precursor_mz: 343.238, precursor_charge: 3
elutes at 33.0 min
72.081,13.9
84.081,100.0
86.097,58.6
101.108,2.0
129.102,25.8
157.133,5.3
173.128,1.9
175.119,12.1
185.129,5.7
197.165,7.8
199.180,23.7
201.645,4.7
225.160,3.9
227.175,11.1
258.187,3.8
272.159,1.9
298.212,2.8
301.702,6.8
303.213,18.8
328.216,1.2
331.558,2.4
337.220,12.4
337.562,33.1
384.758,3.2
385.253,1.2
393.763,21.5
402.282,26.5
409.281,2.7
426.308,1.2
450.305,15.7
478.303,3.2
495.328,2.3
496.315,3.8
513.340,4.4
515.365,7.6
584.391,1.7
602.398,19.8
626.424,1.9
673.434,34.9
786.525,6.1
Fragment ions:
72.081 → V immonium
84.081 → K-NH3 immonium
86.097 → L/I immonium
101.108 → a1
157.133 → internal LA-CO
175.119 → y1
185.129 → internal LA
199.180 → internal LL-CO
201.645 → y3++
225.160 → b2-NH3
227.175 → internal LL
258.187 → y4++
272.159 → internal LAS
298.212 → internal LLA
301.702 → y5++
303.213 → y2
328.216 → y6-H2O++
337.220 → y6++
337.562 → parent-NH3+++
384.758 → y7-H2O++
385.253 → y3-NH3
393.763 → y7++
402.282 → y3
409.281 → b4-NH3
426.308 → b4
450.305 → y8++
495.328 → b5-H2O
496.315 → b5-NH3
513.340 → b5
515.365 → y4
584.391 → y5-H2O
602.398 → y5
626.424 → b6
673.434 → y6
786.525 → y7
Best hit: KLLASLVKR
Conf.: almost certain
Not ruled out: none close
Modified residues: none
Molecular formula: C47H90N14O11
Share of listed intensity explained: 92%
Bond coverage: 8 of 8
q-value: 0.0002
Protein's organism: Homo sapiens
Observed mass: 1026.692 Da
Order taken from the database: none

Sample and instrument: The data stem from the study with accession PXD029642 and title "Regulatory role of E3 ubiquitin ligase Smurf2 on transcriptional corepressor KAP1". The material is from Homo sapiens. The sample: strain: HEK293T; material: cells; genotype: FLAG-KAP1 overexpression. The digest was prepared with trypsin. MS/MS on Q Exactive, fragmentation by HCD.